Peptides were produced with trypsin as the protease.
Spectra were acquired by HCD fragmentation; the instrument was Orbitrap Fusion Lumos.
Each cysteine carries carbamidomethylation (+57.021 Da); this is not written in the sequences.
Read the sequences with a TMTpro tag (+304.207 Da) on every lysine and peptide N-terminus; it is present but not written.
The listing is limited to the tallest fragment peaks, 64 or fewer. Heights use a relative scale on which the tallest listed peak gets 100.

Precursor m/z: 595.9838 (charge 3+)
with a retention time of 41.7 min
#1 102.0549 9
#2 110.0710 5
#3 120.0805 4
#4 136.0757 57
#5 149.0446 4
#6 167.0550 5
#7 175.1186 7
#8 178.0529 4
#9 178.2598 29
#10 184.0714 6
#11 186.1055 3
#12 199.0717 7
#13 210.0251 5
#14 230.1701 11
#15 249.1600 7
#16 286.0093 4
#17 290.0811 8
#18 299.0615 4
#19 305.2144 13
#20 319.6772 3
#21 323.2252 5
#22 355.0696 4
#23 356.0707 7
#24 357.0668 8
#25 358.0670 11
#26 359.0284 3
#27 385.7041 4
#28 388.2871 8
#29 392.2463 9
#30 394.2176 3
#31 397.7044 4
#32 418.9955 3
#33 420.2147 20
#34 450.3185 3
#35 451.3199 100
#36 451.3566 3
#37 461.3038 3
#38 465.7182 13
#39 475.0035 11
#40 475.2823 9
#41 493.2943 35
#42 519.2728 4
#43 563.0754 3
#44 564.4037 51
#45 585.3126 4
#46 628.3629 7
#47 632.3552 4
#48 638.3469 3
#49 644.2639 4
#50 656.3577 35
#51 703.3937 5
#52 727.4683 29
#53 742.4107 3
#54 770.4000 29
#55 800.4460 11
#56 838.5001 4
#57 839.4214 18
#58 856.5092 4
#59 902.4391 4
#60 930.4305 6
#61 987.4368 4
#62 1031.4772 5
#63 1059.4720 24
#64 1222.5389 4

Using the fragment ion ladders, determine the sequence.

With m/z 595.9838 and charge 3+, the precursor has a neutral mass of 1784.930 Da.

The y ladder begins at 19.018 (water plus a proton) and is read from the C-terminus:
y1 451.3199: +432.3021 = K(+304.21)
y2 564.4037: +113.0838 = L/I
y3 727.4683: +163.0646 = Y
y4 856.5092: +129.0409 = E
Interval from the last y ion to the full peptide (MH+): 929.43 = an open gap

The b ions, taken from the N-terminus, build up from a proton (1.007):
b1 392.2463: +391.2390 = S with the terminal +304.21
b2 493.2943: +101.0480 = T
b3 656.3577: +163.0634 = Y
b4 770.4000: +114.0423 = N
b5 930.4305: +160.0305 = C(+57.02)
b6 1059.4720: +129.0415 = E
b7 1222.5389: +163.0669 = Y
Whole peptide (MH+, less water) minus the last b ion: 545.39 = a gap (could be K(+304.21) + L/I, in either order)

The sequence assigned to this spectrum is STYNCEYIK, and its computed mass is 1784.926 Da. The steps do not tell L from I, so the letters chosen there are not shown by the ladders.

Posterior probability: 99%
Fragment ions:
y1: 451.32
y2: 564.40
y3: 727.47
y4: 856.51
b1: 392.25
b2: 493.29
b3: 656.36
b4: 770.40
b5: 930.43
b6: 1059.47
b7: 1222.54
y4-18: 838.50
b2-18: 475.28
b3-18: 638.35
a3: 628.36
a5: 902.44
a6: 1031.48
int CE: 290.08
immonium E: 102.05
immonium Y: 136.08
cleaved tag: 305.21